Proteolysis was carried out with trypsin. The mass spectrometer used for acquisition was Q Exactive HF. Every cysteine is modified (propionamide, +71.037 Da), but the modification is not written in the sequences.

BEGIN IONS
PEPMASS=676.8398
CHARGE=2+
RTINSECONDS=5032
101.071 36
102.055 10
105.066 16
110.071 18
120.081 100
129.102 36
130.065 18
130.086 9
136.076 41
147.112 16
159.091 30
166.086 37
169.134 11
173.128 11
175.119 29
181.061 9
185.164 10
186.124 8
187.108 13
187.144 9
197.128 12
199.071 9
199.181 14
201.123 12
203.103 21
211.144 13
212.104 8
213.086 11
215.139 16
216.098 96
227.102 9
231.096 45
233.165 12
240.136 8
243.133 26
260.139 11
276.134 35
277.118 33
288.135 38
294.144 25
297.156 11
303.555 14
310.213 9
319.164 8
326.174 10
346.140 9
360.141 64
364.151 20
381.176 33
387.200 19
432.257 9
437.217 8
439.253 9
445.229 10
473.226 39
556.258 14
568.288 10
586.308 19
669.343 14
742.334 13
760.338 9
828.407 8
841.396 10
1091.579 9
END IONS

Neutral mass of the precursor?
Neutral mass = 2 × (m/z − 1.00728) = 1351.665 Da.

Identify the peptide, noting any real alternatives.
1) TEELITWVSQF (firm, 99%)

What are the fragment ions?
* 101.071 = imm(Q)
* 102.055 = imm(E)
* 120.081 = imm(F)
* 159.091 = imm(W)
* 166.086 = y(1)
* 203.103 = a(2)
* 213.086 = b(2)-H2O
* 231.096 = b(2)
* 276.134 = y(2)-H2O
* 277.118 = y(2)-NH3
* 294.144 = y(2)
* 360.141 = b(3)
* 364.151 = y(3)-NH3
* 381.176 = y(3)
* 387.200 = int TWV
* 445.229 = a(4)
* 473.226 = b(4)
* 586.308 = b(5)
* 669.343 = b(6)-H2O